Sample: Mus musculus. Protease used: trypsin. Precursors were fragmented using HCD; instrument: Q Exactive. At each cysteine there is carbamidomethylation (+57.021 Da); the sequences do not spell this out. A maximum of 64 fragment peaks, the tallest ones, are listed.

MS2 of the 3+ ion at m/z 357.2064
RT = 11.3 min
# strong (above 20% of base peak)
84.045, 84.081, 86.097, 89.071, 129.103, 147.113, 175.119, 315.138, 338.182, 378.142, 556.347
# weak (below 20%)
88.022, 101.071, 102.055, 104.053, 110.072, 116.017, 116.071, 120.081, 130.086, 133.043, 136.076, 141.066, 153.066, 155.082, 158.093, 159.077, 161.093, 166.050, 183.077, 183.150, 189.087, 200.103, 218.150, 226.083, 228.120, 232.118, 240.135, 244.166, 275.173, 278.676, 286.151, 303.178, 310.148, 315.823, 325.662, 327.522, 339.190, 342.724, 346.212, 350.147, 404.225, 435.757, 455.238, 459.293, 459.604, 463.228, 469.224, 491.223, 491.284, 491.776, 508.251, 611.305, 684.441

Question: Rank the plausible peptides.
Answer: AQGEKPLAGAK
Confidence in the match: firm, 99%
Lower-ranked matches: nothing close

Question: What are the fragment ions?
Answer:
immonium E-H2O	84.045
immonium K-NH3	84.081
immonium L/I	86.097
immonium Q	101.071
immonium E	102.055
y1-H2O	129.103
y1-NH3	130.086
y1	147.113
b2-NH3	183.077
b2	200.103
y2	218.150
y3	275.173
y6²⁺	278.676
y7²⁺	342.724
y4	346.212
y9²⁺	435.757
y5	459.293
y6	556.347
y7	684.441

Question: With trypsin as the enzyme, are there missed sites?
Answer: None present.

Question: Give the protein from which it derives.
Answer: Putative adenosylhomocysteinase 3 (Ahcyl2, Q68FL4), residues 220 to 230 (shared; other genes: 1).

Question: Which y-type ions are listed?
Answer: y1, y2, y3, y4, y5, y6, y7 and y9.

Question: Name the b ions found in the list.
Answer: b2.